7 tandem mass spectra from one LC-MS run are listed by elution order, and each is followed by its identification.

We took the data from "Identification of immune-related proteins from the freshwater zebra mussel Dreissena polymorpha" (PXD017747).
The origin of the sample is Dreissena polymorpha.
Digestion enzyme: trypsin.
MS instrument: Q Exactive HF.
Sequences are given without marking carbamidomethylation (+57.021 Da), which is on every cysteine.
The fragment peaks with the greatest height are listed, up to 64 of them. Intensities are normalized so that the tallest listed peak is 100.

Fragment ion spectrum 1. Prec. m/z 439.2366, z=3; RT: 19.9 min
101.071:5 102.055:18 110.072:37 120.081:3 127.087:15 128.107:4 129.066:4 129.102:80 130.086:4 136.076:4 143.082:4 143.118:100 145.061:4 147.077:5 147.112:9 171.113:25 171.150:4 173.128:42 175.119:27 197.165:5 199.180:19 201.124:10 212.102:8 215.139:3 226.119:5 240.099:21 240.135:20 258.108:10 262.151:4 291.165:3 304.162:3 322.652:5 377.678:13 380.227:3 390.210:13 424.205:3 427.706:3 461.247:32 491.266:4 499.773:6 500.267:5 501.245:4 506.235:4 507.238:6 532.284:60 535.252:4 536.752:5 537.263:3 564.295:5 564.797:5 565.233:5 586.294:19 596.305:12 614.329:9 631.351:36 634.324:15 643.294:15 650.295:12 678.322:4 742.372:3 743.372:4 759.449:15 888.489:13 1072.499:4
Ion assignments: y1 175.119 | y2 262.151 | y3 390.210 | y4 461.247 | y5 532.284 | y6 631.351 | y7 759.449 | y7(2+) 380.227 | y8 888.489 | b2 171.113 | y6-NH3 614.329 | y9-H2O(2+) 499.773 | y9-NH3(2+) 500.267 | y10-H2O(2+) 564.295 | a2 143.118 | internal AA 143.082 | internal EQ-H2O 240.099 | internal EQ 258.108 | Q immonium 101.071 | E immonium 102.055 | y10-H2O(2+)+i 564.797
Potential peptides:
1) GLEQEKVAAQSR	firm
Modifications: none
Molecular formula: C54H94N18O20
Precursor mass error: -0.9 ppm
Matched intensity: 49%
Cleavages seen: 9 of 11
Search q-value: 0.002

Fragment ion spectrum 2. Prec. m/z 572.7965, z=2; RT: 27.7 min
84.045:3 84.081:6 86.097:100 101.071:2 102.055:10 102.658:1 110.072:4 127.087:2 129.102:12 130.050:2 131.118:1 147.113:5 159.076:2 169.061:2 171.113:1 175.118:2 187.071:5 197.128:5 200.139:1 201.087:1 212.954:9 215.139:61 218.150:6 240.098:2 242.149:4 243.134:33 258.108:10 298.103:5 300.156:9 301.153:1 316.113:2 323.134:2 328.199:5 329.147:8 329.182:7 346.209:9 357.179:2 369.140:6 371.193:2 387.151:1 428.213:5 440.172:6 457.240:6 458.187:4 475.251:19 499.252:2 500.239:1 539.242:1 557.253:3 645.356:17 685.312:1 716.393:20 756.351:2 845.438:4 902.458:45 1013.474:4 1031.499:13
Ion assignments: y1 147.113 | y2 218.150 | y3 346.209 | y4 475.251 | y6 645.356 | y7 716.393 | y8 845.438 | y9 902.458 | y10 1031.499 | b2 243.134 | b3 300.156 | b5 500.239 | y1-H2O 129.102 | y2-H2O 200.139 | y3-H2O 328.199 | y3-NH3 329.182 | y4-H2O 457.240 | a2 215.139 | internal EG-CO 159.076 | internal EG-H2O 169.061 | internal AV 171.113 | internal EG 187.071 | internal EA 201.087 | internal EQ-H2O 240.098 | internal AAV 242.149 | internal EQ 258.108 | internal EGE-H2O 298.103 | internal EGE 316.113 | internal EQA 329.147 | internal VEQ 357.179 | internal EAAV 371.193 | internal EGEA 387.151 | internal AVEQ 428.213 | E-H2O immonium 84.045 | K-NH3 immonium 84.081 | L/I immonium 86.097 | Q immonium 101.071 | E immonium 102.055
Potential peptides:
1) IEGEAAVEQAK	firm
Modifications: none
Molecular formula: C48H81N13O19
Precursor mass error: +1.1 ppm
Matched intensity: 89%
Cleavages seen: 9 of 10
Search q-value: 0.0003

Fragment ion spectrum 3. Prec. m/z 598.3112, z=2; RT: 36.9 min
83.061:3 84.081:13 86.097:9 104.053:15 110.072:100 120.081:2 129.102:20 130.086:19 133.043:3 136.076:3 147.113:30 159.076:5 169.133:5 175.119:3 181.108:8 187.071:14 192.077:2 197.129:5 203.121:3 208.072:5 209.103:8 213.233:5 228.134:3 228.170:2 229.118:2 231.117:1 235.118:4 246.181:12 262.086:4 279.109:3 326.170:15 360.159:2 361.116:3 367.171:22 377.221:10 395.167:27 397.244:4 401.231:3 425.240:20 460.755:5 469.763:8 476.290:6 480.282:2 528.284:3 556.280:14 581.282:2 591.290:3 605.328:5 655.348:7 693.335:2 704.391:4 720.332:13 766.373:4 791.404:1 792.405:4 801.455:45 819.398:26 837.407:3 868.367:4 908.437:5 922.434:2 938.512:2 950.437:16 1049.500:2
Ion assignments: y1 147.113 | y2 246.181 | y3 377.221 | y4 476.290 | y5 605.328 | y7 801.455 | y7(2+) 401.231 | y8 938.512 | y8(2+) 469.763 | b2 187.071 | b4 395.167 | b6 591.290 | b7 720.332 | b8 819.398 | b9 950.437 | b10 1049.500 | y1-H2O 129.102 | y1-NH3 130.086 | y2-H2O 228.170 | y8-H2O(2+) 460.755 | a2 159.076 | a4 367.171 | a8 791.404 | internal PV-CO 169.133 | internal AH-CO 181.108 | internal PV 197.129 | internal VM-CO 203.121 | internal AH 209.103 | internal VE 229.118 | internal VM 231.117 | internal HP 235.118 | internal PVE 326.170 | internal EVM 360.159 | internal PVEV 425.240 | internal PVEVM 556.280 | internal PVEVMV 655.348 | K-NH3 immonium 84.081 | M immonium 104.053 | H immonium 110.072
Potential peptides:
1) DAAHPVEVMVK	firm
Modifications: none
Molecular formula: C52H86N14O16S
Precursor mass error: +1.0 ppm
Matched intensity: 86%
Cleavages seen: 8 of 10
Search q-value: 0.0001
Likely co-fragmented peptide: CEAANAFVCR (2+, m/z 599.26): y1 175.119 | b3 361.116 | y4 581.282 | y7 837.407 | y8 908.437

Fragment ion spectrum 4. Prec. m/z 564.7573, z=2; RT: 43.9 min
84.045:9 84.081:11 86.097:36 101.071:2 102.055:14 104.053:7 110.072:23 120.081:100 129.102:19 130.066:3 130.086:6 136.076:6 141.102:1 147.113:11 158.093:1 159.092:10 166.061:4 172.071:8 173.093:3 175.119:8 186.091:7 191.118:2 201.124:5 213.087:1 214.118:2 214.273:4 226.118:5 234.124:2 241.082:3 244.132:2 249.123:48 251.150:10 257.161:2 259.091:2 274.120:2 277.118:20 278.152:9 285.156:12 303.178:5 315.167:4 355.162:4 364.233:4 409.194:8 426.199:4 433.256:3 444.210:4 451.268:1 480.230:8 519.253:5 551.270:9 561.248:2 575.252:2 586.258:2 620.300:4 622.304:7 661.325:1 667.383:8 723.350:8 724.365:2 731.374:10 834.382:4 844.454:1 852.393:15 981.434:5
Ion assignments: y1 147.113 | y2 278.152 | y3 409.194 | y4 480.230 | y5 551.270 | y6 622.304 | y7 723.350 | y8 852.393 | y9 981.434 | b2 277.118 | y1-H2O 129.102 | y1-NH3 130.086 | y8-H2O 834.382 | a2 249.123 | internal TA 173.093 | internal AAA 214.118 | internal EE-H2O 241.082 | internal EE 259.091 | internal AAM 274.120 | internal TAAA 315.167 | E-H2O immonium 84.045 | K-NH3 immonium 84.081 | E immonium 102.055 | M immonium 104.053 | F immonium 120.081
Potential peptides:
1) FEETAAAMMK	firm
Modifications: none
Molecular formula: C48H77N11O16S2
Precursor mass error: +0.8 ppm
Matched intensity: 61%
Cleavages seen: 9 of 9
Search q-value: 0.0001

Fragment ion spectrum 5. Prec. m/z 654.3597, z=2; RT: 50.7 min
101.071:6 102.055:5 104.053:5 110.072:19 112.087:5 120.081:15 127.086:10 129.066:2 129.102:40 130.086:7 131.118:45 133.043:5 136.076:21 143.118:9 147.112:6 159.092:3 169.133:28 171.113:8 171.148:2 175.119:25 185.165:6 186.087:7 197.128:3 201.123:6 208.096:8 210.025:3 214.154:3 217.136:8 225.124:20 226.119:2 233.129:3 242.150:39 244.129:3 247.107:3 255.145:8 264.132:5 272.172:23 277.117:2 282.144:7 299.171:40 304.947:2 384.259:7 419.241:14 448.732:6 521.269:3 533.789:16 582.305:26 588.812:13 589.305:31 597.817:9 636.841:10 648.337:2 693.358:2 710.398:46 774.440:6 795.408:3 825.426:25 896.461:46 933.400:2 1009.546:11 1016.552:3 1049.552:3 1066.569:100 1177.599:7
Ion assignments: y1 175.119 | y2 272.172 | y3 419.241 | y4 582.305 | y5 710.398 | y6 825.426 | y7 896.461 | y7(2+) 448.732 | y8 1009.546 | y9 1066.569 | y9(2+) 533.789 | y10(2+) 597.817 | b2 242.150 | b3 299.171 | y2-NH3 255.145 | y10-NH3 1177.599 | y10-H2O(2+) 588.812 | y10-NH3(2+) 589.305 | b2-NH3 225.124 | b3-NH3 282.144 | a2 214.154 | internal GL-CO 143.118 | internal GL 171.113 | internal QG 186.087 | internal DK 244.129 | Q immonium 101.071 | R-NH3 immonium 112.087 | F immonium 120.081 | Y immonium 136.076
Potential peptides:
1) LQGLADKYFPR	firm
Modifications: none
Molecular formula: C61H94N16O16
Precursor mass error: +1.1 ppm
Matched intensity: 69%
Cleavages seen: 10 of 10
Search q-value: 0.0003

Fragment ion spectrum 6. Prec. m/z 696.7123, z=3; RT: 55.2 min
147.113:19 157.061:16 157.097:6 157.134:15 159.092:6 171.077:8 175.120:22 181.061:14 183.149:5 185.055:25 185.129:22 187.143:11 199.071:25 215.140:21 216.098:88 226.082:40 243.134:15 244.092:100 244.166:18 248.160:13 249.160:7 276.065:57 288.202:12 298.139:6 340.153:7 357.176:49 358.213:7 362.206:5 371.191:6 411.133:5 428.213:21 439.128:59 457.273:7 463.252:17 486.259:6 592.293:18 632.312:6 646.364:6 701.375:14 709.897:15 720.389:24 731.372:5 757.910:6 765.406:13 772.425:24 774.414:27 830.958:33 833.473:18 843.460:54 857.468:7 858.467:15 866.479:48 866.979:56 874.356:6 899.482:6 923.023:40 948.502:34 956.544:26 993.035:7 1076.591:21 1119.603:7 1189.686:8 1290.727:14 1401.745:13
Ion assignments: y1 147.113 | y2 248.160 | y3 362.206 | y4 463.252 | y5 592.293 | y6 720.389 | y7 833.473 | y8 948.502 | y9 1076.591 | y10 1189.686 | y11 1290.727 | y12(2+) 709.897 | y13(2+) 774.414 | y14(2+) 830.958 | y15(2+) 866.479 | y16(2+) 923.023 | b2 244.092 | b3 357.176 | b4 428.213 | y12-NH3 1401.745 | y12-NH3(2+) 701.375 | y13-H2O(2+) 765.406 | y15-H2O(2+) 857.468 | b2-H2O 226.082 | b3-NH3 340.153 | a2 216.098 | internal LA-CO 157.134 | internal LA 185.129 | internal TL-CO 187.143 | internal TL 215.140 | internal EL 243.134 | internal LEQ 371.191 | internal DIKE 486.259 | y15(2+)+i 866.979
Potential peptides:
1) NELALEQTLKDIKETNTK	firm
Modifications: none
Molecular formula: C89H154N24O33
Precursor mass error: +1.9 ppm
Matched intensity: 64%
Cleavages seen: 16 of 17
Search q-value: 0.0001

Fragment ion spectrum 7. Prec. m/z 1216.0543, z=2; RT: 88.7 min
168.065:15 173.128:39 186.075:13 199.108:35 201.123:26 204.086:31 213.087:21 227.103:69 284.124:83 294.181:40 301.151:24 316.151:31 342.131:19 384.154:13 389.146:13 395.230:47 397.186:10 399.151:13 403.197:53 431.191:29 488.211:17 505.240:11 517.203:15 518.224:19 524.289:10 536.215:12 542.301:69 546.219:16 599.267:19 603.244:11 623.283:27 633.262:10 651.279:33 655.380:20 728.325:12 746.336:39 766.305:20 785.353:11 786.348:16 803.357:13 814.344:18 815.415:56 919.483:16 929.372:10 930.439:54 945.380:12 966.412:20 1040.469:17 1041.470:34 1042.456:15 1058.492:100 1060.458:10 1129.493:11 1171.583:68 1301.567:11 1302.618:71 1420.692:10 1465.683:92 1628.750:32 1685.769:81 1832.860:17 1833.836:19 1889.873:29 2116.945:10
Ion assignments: y2 294.181 | y3 395.230 | y4 542.301 | y5 655.380 | y6 815.415 | y7 930.439 | y8 1058.492 | y9 1171.583 | y10 1302.618 | y11 1465.683 | y12 1628.750 | y13 1685.769 | y14 1832.860 | y15 1889.873 | b2 201.123 | b3 316.151 | b6 599.267 | b7 746.336 | b8 803.357 | b9 966.412 | b10 1129.493 | y4-H2O 524.289 | y8-NH3 1041.470 | b7-H2O 728.325 | b8-H2O 785.353 | a2 173.128 | internal PE-CO 199.108 | internal DP 213.087 | internal PE 227.103 | internal PEG 284.124 | internal DPE 342.131 | internal GYY 384.154 | internal DPEG 399.151 | internal PEGF 431.191 | internal PEGFG 488.211 | internal DCIF 536.215 | internal PEGFGY 651.279
Potential peptides:
1) SLDPEGFGYYMIQDCIFTFK	firm
Modifications: only the fixed ones
Molecular formula: C113H159N23O33S2
Precursor mass error: +1.2 ppm
Matched intensity: 75%
Cleavages seen: 16 of 19
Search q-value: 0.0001